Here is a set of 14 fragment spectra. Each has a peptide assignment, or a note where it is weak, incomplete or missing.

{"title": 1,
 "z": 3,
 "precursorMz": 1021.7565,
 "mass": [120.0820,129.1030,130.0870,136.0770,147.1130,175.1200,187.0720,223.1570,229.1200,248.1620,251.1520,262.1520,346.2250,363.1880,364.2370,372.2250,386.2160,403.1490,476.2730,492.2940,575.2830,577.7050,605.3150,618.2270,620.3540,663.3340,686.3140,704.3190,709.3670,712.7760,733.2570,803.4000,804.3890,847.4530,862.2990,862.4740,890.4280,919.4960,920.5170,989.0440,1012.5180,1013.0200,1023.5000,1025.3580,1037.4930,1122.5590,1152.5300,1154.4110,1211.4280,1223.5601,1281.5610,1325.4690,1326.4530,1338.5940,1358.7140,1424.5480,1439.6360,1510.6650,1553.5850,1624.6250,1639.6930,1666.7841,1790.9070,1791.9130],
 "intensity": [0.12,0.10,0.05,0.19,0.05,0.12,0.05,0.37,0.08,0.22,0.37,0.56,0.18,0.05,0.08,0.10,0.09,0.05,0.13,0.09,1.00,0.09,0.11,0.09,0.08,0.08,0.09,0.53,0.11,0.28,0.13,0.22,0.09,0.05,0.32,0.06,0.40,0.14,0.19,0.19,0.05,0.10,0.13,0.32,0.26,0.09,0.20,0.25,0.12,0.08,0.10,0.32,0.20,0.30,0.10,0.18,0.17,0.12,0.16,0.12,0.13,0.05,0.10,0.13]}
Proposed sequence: M[+15.9949]LEMD[-18.0106]DEYEGNVEATGEDFSVEPTDSR - 35%; alternatively M[+15.9949]LE[-18.0106]MDDEYEGNVEATGEDFSVEPTDSR - 25%; alternatively M[+15.9949]LEMDD[-18.0106]EYEGNVEATGEDFSVEPTDSR - 15%; alternatively MLE[-18.0106]M[+15.9949]DDEYEGNVEATGEDFSVEPTDSR - 10%
Explained peaks (first sequence):
- immonium F, 120.08
- immonium Y, 136.08
- y1, 175.12
- internal-EG, 187.07
- internal-VE, 229.12
- y2, 262.15
- internal-TGED, 403.15
- y5, 575.28
- b5, 618.23
- y6-H2O, 686.31
- y6, 704.32
- b6, 733.26
- y7, 803.40
- b7, 862.30
- y8, 890.43
- b8, 1025.36
- y9, 1037.49
- y10, 1152.53
- b9, 1154.41
- b10, 1211.43
- y11, 1281.56
- b11, 1325.47
- y12, 1338.59
- b12, 1424.55
- y13, 1439.64
- y14, 1510.67
- b13, 1553.59
- b14, 1624.63
- y15, 1639.69

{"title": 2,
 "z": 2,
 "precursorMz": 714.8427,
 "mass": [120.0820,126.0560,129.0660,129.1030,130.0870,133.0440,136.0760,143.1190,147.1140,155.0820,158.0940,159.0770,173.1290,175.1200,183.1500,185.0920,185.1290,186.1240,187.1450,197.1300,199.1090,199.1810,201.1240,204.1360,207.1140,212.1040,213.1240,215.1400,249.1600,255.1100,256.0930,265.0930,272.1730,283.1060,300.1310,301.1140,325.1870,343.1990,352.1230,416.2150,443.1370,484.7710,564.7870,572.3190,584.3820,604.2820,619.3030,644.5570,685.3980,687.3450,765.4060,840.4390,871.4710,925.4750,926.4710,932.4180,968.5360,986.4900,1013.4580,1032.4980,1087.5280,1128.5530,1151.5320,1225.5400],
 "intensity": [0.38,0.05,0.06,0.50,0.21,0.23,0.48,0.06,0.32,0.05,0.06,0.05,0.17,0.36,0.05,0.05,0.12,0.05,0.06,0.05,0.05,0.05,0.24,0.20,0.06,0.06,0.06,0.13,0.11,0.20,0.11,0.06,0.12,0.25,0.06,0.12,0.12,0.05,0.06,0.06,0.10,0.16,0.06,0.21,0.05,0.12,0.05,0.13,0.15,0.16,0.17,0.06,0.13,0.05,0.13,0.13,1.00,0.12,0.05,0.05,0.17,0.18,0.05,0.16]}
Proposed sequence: [+27.9949]-NGTC[+57.0215]PWLRPDGK - 75%; alternatively NGT[+27.9949]C[+57.0215]PWLRPDGK - 10%
Explained peaks (first sequence):
- y1-H2O, 129.10
- y1-NH3, 130.09
- immonium C(cam), 133.04
- y1, 147.11
- y2-H2O, 186.12
- y2, 204.14
- b3-H2O, 283.11
- b3, 301.11
- y6^2+, 343.20
- y4, 416.22
- b4-H2O, 443.14
- y8^2+, 484.77
- y9^2+, 564.79
- y5, 572.32
- y6, 685.40
- internal-PWLRPD, 765.41
- y7, 871.47
- y8, 968.54
- b8, 1013.46
- y9, 1128.55
- b10, 1225.54

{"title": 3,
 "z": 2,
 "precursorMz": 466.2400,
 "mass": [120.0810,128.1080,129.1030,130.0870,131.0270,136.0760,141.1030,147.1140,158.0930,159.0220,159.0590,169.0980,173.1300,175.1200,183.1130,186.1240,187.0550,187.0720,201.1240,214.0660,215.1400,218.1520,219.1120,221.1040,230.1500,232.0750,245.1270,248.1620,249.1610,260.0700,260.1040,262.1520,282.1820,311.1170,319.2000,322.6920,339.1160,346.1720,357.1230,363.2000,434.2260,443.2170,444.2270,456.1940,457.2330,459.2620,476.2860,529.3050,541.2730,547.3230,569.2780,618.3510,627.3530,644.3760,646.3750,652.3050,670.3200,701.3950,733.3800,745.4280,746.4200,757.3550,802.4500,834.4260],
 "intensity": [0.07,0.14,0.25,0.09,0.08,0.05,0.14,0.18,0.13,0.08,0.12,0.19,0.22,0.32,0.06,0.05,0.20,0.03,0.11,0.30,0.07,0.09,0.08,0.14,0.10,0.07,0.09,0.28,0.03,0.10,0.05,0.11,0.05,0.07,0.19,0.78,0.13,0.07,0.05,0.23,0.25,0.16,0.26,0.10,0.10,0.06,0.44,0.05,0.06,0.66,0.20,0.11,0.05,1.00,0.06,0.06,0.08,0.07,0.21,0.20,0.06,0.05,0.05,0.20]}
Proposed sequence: M[+15.9949]GT[-18.0106]PALTSR - 30%
Explained peaks:
- internal-PA-CO, 141.10
- y1-NH3, 158.09
- internal-PA, 169.10
- y1, 175.12
- b2-H2O, 187.06
- internal-LT, 215.14
- y2-NH3, 245.13
- y2, 262.15
- internal-PAL, 282.18
- y6^2+, 322.69
- y3-NH3, 346.17
- y3, 363.20
- b5, 456.19
- precursor-H2O^2+, 457.23
- y4-NH3, 459.26
- y4, 476.29
- y5, 547.32
- b6, 569.28
- y6-NH3, 627.35
- y6, 644.38
- b7, 670.32
- b8, 757.36

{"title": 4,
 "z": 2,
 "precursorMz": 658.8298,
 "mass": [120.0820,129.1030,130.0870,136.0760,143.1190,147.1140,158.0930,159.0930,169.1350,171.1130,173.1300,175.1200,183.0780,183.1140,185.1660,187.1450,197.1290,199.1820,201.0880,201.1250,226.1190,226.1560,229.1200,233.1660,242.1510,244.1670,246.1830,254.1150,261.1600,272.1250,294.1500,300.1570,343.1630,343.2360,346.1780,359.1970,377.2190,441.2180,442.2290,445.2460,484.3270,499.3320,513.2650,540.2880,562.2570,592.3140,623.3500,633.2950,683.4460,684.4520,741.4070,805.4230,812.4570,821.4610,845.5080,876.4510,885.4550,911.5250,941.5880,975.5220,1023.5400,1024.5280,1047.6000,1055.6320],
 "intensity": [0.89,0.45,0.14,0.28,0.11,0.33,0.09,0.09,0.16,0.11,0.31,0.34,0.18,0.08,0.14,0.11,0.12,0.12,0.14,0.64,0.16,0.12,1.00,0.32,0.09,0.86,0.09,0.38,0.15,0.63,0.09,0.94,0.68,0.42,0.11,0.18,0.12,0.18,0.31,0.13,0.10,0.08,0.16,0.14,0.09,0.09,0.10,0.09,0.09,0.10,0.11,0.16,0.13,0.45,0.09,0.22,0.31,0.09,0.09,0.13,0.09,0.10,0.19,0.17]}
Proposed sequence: VEAMPTFVFM[+15.9949]K with an M+1 precursor - 99%
Chemical formula: C61H94N12O16S2
Calculated mass: 1314.6352 Da
Bond coverage: 7 of 10
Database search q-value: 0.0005
Explained peaks:
- immonium F, 120.08
- y1-H2O, 129.10
- y1-NH3, 130.09
- y1, 147.11
- a2, 201.13
- b2, 229.12
- y2, 294.15
- b3, 300.16
- internal-PTF, 346.18
- y3-CH4SO, 377.22
- y3, 441.22
- internal-PTFV, 445.25
- y4, 540.29
- internal-PTFVF, 592.31
- y7-CH4SO, 821.46
- y7, 885.46
- y9-CH4SO, 1023.54

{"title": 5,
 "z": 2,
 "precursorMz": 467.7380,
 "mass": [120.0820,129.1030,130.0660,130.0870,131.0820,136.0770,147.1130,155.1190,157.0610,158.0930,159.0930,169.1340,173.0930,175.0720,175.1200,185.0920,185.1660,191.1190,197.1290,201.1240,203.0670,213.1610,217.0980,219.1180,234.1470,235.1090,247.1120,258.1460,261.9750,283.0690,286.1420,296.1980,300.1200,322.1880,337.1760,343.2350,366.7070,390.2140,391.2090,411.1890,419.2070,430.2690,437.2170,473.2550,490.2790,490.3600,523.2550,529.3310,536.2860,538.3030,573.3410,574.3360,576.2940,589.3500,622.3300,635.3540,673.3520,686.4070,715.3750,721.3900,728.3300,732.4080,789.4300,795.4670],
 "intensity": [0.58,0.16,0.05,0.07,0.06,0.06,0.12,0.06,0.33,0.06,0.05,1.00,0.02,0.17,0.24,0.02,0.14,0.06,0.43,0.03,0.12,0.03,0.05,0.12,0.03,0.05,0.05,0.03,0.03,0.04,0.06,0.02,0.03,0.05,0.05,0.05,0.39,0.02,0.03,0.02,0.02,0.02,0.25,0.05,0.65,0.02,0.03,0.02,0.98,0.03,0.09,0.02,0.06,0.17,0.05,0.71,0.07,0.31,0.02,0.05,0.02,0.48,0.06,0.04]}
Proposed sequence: SDPVVS[+27.9949]FR - 90%
Chemical formula: C41H63N11O14
Calculated mass: 933.4556 Da
Mass error: +6.3 ppm
Bond coverage: 6 of 7
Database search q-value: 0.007
Explained peaks:
- immonium F, 120.08
- y1-NH3, 158.09
- internal-PV-CO, 169.13
- a2, 175.07
- y1, 175.12
- internal-PV, 197.13
- b2, 203.07
- internal-PVV, 296.20
- b3, 300.12
- y2, 322.19
- y6^2+, 366.71
- y3-H2O, 419.21
- y3, 437.22
- y4, 536.29
- y5, 635.35
- y6-NH3, 715.38
- y6, 732.41

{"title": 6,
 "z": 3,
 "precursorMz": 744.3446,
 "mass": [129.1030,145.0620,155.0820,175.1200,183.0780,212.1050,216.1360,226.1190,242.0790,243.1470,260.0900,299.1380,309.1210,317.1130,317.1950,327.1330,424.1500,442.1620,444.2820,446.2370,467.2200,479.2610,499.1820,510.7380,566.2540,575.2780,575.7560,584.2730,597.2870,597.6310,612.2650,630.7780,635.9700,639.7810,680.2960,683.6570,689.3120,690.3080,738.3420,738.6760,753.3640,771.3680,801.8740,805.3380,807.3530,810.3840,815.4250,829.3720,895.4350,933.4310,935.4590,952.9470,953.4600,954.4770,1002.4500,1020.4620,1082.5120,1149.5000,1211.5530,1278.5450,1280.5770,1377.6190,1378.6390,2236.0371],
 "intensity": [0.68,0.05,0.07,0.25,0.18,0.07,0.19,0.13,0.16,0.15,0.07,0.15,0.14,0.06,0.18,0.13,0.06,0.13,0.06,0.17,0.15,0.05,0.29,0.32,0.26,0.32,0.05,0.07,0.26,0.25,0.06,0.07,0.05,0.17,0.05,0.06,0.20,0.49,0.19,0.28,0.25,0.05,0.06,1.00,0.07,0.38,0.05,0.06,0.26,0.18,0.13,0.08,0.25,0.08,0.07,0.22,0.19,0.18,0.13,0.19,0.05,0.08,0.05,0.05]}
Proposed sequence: [-18.0106]-EAGSDGINKVEESKDDEEAAR - 75%
Explained peaks:
- internal-GS, 145.06
- a2, 155.08
- y1, 175.12
- b2, 183.08
- a3, 212.11
- internal-SK, 216.14
- internal-GSD-H2O, 242.08
- internal-NK, 243.15
- internal-GSD, 260.09
- a4, 299.14
- b4-H2O, 309.12
- internal-GSDG, 317.11
- y3, 317.20
- b4, 327.13
- b5-H2O, 424.15
- b5, 442.16
- y4, 446.24
- y8^2+, 467.22
- b6, 499.18
- y9^2+, 510.74
- y10-H2O^2+, 566.25
- y5, 575.28
- a7, 584.27
- b12-H2O^2+, 597.29
- b7, 612.27
- y11-H2O^2+, 630.78
- y11^2+, 639.78
- y12-H2O^2+, 680.30
- y19^3+, 683.66
- y12^2+, 689.31
- y6, 690.31
- precursor-H2O^3+, 738.34
- precursor-NH3^3+, 738.68
- y13^2+, 753.36
- b15^2+, 771.37
- y14-NH3^2+, 801.87
- y7, 805.34
- y14^2+, 810.38
- y16^2+, 895.44
- y8, 933.43
- b10-H2O, 935.46
- y17^2+, 952.95
- b10, 953.46
- y9-H2O, 1002.45
- y9, 1020.46
- b11, 1082.51
- y10, 1149.50
- b12, 1211.55
- y11, 1278.55
- b13-H2O, 1280.58
- y12, 1377.62

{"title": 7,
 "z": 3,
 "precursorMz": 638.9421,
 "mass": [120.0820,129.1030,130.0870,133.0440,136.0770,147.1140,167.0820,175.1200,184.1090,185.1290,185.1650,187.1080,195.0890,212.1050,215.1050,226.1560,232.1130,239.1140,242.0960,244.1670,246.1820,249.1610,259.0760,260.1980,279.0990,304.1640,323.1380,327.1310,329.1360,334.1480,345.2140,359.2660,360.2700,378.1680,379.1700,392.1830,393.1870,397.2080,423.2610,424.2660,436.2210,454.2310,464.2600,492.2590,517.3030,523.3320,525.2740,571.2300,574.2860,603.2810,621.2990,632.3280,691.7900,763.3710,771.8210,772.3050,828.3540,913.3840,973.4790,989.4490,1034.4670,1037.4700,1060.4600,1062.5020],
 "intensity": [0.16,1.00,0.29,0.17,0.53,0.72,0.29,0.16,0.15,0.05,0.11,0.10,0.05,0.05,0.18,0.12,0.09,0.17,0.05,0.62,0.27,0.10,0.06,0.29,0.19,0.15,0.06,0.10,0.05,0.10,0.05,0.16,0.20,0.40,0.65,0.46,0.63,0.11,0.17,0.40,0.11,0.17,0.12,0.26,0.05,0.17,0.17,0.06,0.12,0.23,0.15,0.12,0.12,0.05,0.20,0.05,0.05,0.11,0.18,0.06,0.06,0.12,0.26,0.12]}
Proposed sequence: QMIC[+57.0215]C[+57.0215]C[+57.0215]NK[+57.0215]MDATTPK - 70%
Explained peaks:
- y1-H2O, 129.10
- y1-NH3, 130.09
- immonium C(cam), 133.04
- y1, 147.11
- y2-H2O, 226.16
- a2, 232.11
- b2-H2O, 242.10
- y2, 244.17
- y3, 345.21
- y5, 517.30
- y10-NH3^2+, 603.28
- y6, 632.33
- y11^2+, 691.79
- y7, 763.37
- y12^2+, 771.82
- y13^2+, 828.35

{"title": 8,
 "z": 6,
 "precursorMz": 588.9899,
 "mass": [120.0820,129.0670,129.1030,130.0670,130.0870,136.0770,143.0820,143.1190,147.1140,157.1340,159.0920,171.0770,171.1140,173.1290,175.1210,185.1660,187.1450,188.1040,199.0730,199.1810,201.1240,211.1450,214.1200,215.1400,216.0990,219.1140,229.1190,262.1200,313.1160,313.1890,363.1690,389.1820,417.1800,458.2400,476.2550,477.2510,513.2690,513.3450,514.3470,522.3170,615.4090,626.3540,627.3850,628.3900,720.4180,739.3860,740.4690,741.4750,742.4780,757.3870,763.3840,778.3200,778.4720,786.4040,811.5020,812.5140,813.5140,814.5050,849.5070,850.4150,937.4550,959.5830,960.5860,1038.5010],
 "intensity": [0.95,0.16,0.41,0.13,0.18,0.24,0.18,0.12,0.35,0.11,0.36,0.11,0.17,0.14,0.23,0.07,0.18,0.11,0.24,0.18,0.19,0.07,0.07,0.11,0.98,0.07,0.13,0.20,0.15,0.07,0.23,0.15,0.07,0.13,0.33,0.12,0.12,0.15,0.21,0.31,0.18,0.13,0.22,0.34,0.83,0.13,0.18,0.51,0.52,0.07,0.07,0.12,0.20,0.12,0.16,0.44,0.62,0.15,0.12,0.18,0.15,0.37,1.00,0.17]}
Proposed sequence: KPYSPPSWASHLRPLPSHTFSLAHLPTPIHR with an M+1 precursor - 60%
Explained peaks:
- immonium F, 120.08
- immonium Y, 136.08
- immonium W, 159.09
- y1, 175.12
- b4-H2O, 458.24
- b4, 476.26
- y4, 522.32
- y6, 720.42
- b7-H2O, 739.39
- b7, 757.39

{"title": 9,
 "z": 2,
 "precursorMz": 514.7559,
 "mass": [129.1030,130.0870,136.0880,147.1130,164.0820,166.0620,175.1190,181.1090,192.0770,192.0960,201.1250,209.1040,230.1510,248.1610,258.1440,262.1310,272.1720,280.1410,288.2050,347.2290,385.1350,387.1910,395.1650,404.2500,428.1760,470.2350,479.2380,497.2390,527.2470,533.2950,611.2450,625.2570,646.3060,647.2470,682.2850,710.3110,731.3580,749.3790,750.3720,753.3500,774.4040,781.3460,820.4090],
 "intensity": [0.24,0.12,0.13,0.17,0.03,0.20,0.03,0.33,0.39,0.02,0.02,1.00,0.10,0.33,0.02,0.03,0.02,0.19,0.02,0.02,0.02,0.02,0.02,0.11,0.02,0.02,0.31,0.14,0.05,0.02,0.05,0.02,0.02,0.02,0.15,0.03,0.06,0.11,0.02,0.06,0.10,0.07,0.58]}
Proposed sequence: AHAS[+27.9949]TEGVTK - 85%
Chemical formula: C42H69N13O17
Calculated mass: 1027.4934 Da
Mass error: +3.7 ppm
Bond coverage: 9 of 9
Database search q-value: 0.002
Explained peaks:
- y1-H2O, 129.10
- y1-NH3, 130.09
- y1, 147.11
- a2, 181.11
- internal-VT, 201.13
- b2, 209.10
- y2-H2O, 230.15
- y2, 248.16
- y5-H2O^2+, 258.14
- b3-H2O, 262.13
- b3, 280.14
- y3, 347.23
- internal-TEGV, 387.19
- b4, 395.17
- y4, 404.25
- y9-H2O^2+, 470.24
- y9^2+, 479.24
- y5, 533.30
- b6, 625.26
- b7, 682.29
- y7-H2O, 731.36
- y7, 749.38
- a8, 753.35
- b8, 781.35
- y8, 820.41

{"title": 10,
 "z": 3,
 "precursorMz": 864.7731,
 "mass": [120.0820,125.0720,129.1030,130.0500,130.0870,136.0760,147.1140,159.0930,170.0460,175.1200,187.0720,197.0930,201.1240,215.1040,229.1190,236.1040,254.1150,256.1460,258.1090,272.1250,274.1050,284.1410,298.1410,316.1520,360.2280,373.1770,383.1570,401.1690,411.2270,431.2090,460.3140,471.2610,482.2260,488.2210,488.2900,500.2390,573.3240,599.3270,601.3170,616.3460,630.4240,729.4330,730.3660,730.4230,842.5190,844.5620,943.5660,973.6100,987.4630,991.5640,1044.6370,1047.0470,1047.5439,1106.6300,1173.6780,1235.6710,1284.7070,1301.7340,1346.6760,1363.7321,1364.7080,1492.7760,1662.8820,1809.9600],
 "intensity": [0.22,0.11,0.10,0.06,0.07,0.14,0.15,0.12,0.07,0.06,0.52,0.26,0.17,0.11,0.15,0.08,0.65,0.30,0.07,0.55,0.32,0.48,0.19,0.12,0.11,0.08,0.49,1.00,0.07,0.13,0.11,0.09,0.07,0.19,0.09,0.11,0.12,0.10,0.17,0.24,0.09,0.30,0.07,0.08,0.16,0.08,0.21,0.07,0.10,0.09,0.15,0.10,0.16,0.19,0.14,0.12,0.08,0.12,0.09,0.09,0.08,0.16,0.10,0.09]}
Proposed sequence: [+27.9949]-VSGEVPWFGIEQEYTLLQQNVK - 60%; alternatively VS[+27.9949]GEVPWFGIEQEYTLLQQNVK - 30%
Explained peaks (first sequence):
- immonium F, 120.08
- y1-H2O, 129.10
- y1-NH3, 130.09
- immonium Y, 136.08
- y1, 147.11
- immonium W, 159.09
- internal-GE, 187.07
- b2-H2O, 197.09
- internal-EV-CO, 201.12
- b2, 215.10
- internal-EV, 229.12
- b3-H2O, 254.12
- internal-PW-CO, 256.15
- internal-EQ, 258.11
- b3, 272.13
- internal-SGE, 274.11
- internal-PW, 284.14
- y3, 360.23
- a4, 373.18
- b4-H2O, 383.16
- b4, 401.17
- internal-PWF, 431.21
- y4-NH3, 471.26
- b5-H2O, 482.23
- y4, 488.29
- b5, 500.24
- internal-PWFGI, 601.32
- y5, 616.35
- y6, 729.43
- internal-PWFGIE, 730.37
- y7, 842.52
- y8, 943.57
- b9, 987.46
- y17^2+, 1047.05
- y17^2+ isotope, 1047.54
- y9, 1106.63
- y10, 1235.67
- y11, 1363.73
- y12, 1492.78
- y14, 1662.88
- y15, 1809.96

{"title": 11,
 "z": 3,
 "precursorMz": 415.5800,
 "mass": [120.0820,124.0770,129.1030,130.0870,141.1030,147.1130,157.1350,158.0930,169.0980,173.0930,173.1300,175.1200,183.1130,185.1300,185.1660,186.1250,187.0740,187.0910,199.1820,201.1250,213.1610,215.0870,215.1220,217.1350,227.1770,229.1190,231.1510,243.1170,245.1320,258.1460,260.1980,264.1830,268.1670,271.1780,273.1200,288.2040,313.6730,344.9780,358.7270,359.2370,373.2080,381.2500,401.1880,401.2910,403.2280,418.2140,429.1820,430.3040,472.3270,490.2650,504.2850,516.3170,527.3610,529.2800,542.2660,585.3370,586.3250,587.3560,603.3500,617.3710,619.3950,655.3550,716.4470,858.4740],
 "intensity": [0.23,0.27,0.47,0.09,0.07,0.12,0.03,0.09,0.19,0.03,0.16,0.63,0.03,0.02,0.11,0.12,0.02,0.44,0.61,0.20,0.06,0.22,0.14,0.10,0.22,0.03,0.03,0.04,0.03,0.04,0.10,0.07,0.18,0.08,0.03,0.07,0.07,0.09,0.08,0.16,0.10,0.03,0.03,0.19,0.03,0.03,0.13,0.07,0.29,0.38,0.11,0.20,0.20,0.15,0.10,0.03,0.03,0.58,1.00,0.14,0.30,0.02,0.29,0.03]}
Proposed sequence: M[+15.9949]LT[-18.0106]GKPFLALR - 75%
Explained peaks:
- immonium F, 120.08
- y1-NH3, 158.09
- y1, 175.12
- b2-H2O, 243.12
- y2-NH3, 271.18
- y2, 288.20
- b6^2+, 313.67
- y6^2+, 358.73
- y3, 359.24
- b4, 401.19
- y4, 472.33
- b5, 529.28
- y5, 619.40
- y6, 716.45

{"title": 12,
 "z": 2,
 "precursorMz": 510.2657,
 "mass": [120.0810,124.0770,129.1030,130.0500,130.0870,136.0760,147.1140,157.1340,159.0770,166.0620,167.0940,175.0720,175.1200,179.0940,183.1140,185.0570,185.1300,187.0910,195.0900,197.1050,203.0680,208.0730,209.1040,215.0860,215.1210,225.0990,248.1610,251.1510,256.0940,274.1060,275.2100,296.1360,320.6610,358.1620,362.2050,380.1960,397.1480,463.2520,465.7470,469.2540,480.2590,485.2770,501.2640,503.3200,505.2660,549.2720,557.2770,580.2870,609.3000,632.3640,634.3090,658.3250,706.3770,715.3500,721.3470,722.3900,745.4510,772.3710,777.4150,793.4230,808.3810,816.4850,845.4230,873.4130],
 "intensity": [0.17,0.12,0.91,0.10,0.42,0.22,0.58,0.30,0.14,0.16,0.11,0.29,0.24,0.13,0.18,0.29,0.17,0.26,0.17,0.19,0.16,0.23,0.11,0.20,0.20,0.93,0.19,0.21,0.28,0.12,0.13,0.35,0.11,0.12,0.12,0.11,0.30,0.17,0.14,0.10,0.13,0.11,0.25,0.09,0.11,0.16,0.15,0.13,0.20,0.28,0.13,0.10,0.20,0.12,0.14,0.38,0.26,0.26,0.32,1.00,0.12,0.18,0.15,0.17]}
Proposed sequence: not identified

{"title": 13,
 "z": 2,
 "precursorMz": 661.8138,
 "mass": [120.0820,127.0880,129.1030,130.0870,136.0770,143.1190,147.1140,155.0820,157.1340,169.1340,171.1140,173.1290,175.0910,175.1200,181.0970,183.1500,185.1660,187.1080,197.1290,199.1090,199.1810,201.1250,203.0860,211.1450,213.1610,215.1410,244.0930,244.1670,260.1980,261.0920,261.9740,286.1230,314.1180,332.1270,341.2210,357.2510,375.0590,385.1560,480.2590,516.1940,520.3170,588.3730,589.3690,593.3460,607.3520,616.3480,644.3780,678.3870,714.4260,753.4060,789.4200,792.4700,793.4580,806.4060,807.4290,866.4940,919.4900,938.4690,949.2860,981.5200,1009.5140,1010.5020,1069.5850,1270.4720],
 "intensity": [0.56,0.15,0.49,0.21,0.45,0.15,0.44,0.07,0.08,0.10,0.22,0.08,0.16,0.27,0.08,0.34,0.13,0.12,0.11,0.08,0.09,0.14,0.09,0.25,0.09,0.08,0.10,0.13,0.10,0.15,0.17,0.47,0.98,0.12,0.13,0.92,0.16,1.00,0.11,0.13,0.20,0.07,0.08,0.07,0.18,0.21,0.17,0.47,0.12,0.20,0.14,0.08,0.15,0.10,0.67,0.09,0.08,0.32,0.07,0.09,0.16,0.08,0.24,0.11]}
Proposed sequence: C[+39.9949]GIAMEASYPIK - 70%
Explained peaks:
- y1-H2O, 129.10
- y1-NH3, 130.09
- immonium Y, 136.08
- internal-GI-CO, 143.12
- y1, 147.11
- internal-GI, 171.11
- internal-AM-CO, 175.09
- internal-PI-CO, 183.15
- internal-AM, 203.09
- internal-PI, 211.15
- y2, 260.20
- internal-ME, 261.09
- a3, 286.12
- b3, 314.12
- internal-AME, 332.13
- y3, 357.25
- b4, 385.16
- b5, 516.19
- y4, 520.32
- y5, 607.35
- y6, 678.39
- y7-H2O, 789.42
- y7, 807.43
- y8, 938.47
- y9, 1009.51

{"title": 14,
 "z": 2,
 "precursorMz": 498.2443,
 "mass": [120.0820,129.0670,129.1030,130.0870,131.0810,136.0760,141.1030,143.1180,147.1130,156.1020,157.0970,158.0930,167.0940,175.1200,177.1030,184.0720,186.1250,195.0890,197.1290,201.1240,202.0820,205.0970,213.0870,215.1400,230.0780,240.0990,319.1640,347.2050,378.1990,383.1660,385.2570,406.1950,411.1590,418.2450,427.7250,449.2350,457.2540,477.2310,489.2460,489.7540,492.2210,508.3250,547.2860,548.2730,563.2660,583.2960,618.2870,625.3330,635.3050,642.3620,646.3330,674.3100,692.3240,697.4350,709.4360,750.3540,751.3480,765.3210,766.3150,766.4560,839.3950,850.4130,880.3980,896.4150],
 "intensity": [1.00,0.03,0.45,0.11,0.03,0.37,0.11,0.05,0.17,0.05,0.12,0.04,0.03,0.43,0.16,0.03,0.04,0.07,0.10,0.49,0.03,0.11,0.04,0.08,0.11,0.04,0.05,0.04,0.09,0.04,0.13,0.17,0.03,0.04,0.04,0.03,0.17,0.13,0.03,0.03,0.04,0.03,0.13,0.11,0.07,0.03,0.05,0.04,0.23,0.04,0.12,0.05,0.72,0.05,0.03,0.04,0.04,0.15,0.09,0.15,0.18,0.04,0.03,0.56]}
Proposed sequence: VGFGSAASGS[+27.9949]K - 85%
Chemical formula: C42H66N12O16
Calculated mass: 994.4720 Da
Mass error: +2.1 ppm
Bond coverage: 9 of 10
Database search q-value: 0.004
Explained peaks:
- immonium F, 120.08
- a2, 129.10
- y1-NH3, 130.09
- y1, 147.11
- b2, 157.10
- internal-GF-CO, 177.10
- internal-GF, 205.10
- y3, 319.16
- y4, 406.20
- y5, 477.23
- precursor-H2O^2+, 489.25
- y6, 548.27
- y7, 635.31
- y8-H2O, 674.31
- y8, 692.32
- y9, 839.40
- y10, 896.42

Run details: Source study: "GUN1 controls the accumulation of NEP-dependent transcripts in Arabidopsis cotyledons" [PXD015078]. The origin of the sample is Arabidopsis thaliana. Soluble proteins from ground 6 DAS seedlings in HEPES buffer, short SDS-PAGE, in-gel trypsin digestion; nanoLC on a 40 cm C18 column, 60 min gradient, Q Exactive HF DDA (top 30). Digestion: trypsin.